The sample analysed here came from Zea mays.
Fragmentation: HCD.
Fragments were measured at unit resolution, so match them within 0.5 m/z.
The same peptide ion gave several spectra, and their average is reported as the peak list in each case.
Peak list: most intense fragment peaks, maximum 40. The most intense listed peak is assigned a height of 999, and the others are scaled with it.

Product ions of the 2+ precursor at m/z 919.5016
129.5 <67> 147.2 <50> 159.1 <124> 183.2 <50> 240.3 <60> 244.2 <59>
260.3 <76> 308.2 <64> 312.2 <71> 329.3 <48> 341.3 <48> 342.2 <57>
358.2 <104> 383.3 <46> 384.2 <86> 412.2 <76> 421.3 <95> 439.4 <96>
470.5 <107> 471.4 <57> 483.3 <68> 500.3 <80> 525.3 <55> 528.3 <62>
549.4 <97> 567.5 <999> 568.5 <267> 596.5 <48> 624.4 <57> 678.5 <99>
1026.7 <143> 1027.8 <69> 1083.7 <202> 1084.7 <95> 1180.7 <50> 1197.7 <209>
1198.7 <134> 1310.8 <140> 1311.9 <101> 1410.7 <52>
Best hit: VANGWLNGPYAQPPILK
Confidence: 0.99
PTMs: none; Theoretical neutral mass: 1836.9887 Da; Intensity explained: 72%; Bonds covered: 9 of 16
What each peak is: 567.5 y5 | 568.5 y5 isotope | 1197.7 y11 | 1083.7 y10 | 1026.7 y9 | 1310.8 y12 | 1198.7 y11 isotope | 159.1 imm. W | 470.5 y4 | 1311.9 y12 isotope | 678.5 y6-NH3 | 549.4 y5-H2O | 1084.7 y10 isotope | 500.3 a5 | 260.3 y2 | 1027.8 y9 isotope | 528.3 b5 | 624.4 b6-NH3 | 342.2 b4 | 1180.7 y11-NH3 | 147.2 y1